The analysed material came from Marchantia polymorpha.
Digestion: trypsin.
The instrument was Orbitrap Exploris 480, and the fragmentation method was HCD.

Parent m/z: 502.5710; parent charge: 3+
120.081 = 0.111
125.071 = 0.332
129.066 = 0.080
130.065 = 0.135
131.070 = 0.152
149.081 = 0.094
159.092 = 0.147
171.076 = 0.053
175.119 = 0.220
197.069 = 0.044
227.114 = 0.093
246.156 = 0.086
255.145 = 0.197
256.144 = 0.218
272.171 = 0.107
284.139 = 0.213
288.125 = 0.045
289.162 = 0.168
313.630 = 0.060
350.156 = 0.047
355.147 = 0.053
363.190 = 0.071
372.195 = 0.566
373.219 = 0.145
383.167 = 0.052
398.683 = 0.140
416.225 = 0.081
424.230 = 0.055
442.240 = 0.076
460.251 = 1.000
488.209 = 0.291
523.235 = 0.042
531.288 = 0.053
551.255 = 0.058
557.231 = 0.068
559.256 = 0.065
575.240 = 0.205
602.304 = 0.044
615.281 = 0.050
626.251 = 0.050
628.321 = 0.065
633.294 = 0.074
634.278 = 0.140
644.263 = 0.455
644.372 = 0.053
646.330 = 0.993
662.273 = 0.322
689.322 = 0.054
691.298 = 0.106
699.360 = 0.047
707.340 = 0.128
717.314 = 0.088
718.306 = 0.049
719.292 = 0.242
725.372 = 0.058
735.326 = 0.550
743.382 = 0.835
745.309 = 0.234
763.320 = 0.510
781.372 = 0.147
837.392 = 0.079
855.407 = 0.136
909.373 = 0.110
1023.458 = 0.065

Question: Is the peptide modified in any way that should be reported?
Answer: No, none to report.

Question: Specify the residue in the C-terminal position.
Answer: The residue is arginine (R).

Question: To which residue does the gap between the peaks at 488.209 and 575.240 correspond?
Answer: The gap is 87.031, which matches serine (S), residue mass 87.032.

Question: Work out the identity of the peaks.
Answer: {"175.12": "y(1) +R", "272.17": "y(2) +P", "373.22": "y(3) +T", "460.25": "y(4) +S", "646.33": "y(5) +W", "743.38": "y(6) +P", "372.20": "y(6)(2+)", "488.21": "b(4)", "575.24": "b(5) +S", "288.13": "b(5)(2+)", "662.27": "b(6) +S", "763.32": "b(7) +T", "255.15": "y(2)-NH3", "442.24": "y(4)-H2O", "628.32": "y(5)-H2O", "725.37": "y(6)-H2O", "363.19": "y(6)-H2O(2+)", "227.11": "b(2)-NH3", "557.23": "b(5)-H2O", "644.26": "b(6)-H2O", "745.31": "b(7)-H2O", "634.28": "a(6)", "735.33": "a(7)", "256.14": "internal PW-CO", "284.14": "internal PW", "159.09": "W immonium"}

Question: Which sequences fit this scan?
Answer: SREDSSTPWSTPR
Estimated confidence: 99%

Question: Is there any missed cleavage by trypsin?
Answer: No cut occurred after R2, so the count is 1.

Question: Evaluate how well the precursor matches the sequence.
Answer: theoretical_mz=502.5708; error=+0.4 ppm.

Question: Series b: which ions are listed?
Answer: b4, b5, b6 and b7.

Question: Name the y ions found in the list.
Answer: y1, y2, y3, y4, y5 and y6.